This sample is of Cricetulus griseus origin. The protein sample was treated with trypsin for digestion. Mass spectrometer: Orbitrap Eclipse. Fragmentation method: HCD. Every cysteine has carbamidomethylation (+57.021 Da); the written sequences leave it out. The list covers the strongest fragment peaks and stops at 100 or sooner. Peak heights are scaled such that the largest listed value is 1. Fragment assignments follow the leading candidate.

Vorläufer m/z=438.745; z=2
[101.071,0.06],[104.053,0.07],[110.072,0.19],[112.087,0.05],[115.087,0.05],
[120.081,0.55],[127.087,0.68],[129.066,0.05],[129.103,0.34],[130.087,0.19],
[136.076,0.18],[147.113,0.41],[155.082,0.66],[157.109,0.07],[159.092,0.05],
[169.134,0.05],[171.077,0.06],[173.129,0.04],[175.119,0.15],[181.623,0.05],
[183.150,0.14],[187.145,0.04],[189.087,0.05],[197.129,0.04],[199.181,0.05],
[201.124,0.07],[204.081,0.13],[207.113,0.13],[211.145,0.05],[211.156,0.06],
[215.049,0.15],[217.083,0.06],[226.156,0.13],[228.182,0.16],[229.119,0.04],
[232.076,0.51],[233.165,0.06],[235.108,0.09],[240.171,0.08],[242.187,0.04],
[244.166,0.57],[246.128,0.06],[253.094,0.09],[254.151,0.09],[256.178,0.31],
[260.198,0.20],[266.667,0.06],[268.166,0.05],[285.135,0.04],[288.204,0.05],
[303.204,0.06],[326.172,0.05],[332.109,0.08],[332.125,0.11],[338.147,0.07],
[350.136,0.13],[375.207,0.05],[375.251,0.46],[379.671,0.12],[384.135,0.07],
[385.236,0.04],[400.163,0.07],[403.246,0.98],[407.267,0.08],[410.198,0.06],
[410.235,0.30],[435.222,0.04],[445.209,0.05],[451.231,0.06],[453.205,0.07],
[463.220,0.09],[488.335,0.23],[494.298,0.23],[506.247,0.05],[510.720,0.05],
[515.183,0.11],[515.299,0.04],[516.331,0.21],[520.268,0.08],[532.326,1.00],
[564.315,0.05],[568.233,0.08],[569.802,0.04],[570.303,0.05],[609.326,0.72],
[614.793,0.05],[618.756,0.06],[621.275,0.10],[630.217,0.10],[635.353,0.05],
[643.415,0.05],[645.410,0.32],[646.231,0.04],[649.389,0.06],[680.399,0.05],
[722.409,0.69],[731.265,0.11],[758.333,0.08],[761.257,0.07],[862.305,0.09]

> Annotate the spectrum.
[(147.113, "y_1 +K"), (260.198, "y_2 +L"), (407.267, "y_3 +F"), (494.298, "y_4 +S"), (609.326, "y_5 +D"), (722.409, "y_6 +I"), (410.235, "y_7^2 +P"), (155.082, "b_2 +GP"), (268.166, "b_3 +I"), (129.103, "y_1-18"), (130.087, "y_1-17"), (242.187, "y_2-18"), (127.087, "a_2"), (240.171, "a_3"), (326.172, "int. PID"), (332.125, "int. DSF-18"), (350.136, "int. DSF"), (463.220, "int. IDSF"), (120.081, "immonium F")]

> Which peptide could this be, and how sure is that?
GPIDSFLK - 0.99
Probably co-isolated: RVFITDDFHDMMPK [z=4] - y_2 244.166, b_2 256.178, y_3 375.207, b_3 403.246, y_4 506.247, b_4 516.331, y_5 621.275, y_6 758.333